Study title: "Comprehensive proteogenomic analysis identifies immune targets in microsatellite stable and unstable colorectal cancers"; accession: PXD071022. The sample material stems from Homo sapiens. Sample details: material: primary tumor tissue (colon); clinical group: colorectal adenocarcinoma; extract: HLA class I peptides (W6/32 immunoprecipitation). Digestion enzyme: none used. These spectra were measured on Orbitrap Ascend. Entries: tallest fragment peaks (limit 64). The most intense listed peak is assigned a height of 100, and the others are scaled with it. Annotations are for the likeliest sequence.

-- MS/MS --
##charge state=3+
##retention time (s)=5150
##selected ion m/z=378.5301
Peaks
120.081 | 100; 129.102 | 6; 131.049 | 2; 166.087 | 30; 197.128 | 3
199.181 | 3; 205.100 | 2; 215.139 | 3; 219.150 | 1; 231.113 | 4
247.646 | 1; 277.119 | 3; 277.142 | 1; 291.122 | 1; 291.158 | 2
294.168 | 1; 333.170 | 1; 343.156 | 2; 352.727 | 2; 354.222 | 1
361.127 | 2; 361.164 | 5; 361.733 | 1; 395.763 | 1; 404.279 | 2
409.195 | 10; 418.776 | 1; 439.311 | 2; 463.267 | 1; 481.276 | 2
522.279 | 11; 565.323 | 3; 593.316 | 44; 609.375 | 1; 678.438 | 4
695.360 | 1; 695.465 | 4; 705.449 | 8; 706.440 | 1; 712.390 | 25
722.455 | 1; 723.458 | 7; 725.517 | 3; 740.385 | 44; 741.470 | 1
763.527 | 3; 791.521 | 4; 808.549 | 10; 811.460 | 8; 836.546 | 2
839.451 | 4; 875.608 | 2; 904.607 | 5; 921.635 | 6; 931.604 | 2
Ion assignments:
m/z 166.09: y1
m/z 294.17: b2
m/z 409.20: b3
m/z 205.10: b3^2
m/z 522.28: b4
m/z 593.32: b5
m/z 740.39: b6
m/z 839.45: b7
m/z 277.12: y2-H2O
m/z 277.14: b2-NH3
m/z 565.32: a5
m/z 712.39: a6
m/z 811.46: a7
m/z 120.08: immonium F
Suggested sequence: RHDIAFVEF
Confidence: confident, 99%
Alternative assignments: none found
Monoisotopic mass: 1132.5665 Da | Bond coverage: 7 of 8